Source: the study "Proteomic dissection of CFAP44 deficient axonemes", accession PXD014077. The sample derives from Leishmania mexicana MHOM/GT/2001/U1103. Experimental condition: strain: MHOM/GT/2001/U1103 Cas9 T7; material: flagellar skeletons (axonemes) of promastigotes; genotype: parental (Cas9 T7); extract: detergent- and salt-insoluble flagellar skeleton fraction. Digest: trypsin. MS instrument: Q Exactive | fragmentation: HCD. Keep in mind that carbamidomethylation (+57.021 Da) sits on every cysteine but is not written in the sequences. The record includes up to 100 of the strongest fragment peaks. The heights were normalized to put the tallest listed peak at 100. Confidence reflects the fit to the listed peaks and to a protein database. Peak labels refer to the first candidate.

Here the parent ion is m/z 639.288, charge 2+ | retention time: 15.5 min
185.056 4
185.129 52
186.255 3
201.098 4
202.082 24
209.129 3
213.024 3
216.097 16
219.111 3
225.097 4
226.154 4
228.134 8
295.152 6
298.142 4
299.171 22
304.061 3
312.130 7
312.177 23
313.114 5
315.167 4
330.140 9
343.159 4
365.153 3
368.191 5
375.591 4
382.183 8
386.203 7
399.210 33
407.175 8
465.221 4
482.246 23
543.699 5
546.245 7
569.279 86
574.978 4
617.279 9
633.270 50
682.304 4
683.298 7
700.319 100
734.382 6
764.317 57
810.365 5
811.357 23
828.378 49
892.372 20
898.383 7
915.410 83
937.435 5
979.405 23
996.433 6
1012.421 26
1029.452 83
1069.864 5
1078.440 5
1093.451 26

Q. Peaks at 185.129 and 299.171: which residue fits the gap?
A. For a gap of 114.042, the match is asparagine (N), with residue mass 114.043.

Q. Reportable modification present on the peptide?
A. Yes, the following: oxidation on M8.

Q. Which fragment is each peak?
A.
  700.319 y6-CH4SO
  569.279 y5-CH4SO
  915.410 y8-CH4SO
  1029.452 y9-CH4SO
  764.317 y6
  185.129 b2
  828.378 y7-CH4SO
  399.210 y3
  1093.451 y9
  312.177 y2
  979.405 y8
  482.246 y4-CH4SO
  299.171 b3
  892.372 y7
  330.140 internal-NSQ
  382.183 y3-NH3
  312.130 internal-NSQ-H2O
  386.203 b4
  546.245 y4
  295.152 y2-NH3
  368.191 b4-H2O
  315.167 internal-INS

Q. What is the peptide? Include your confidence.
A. AINSQMSM(ox)SHR 0.85; AINSQM(ox)SMSHR 0.10
Too few site-determining ions to place the modification firmly.

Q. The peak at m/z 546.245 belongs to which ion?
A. The peak at m/z 546.245 is y4: the last 4 residues (MSHR), charge 1+.

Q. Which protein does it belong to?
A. Histone H2B (LMXM_17_1220, E9AR94), residues 31 to 41; it is shared, with other genes numbering 1.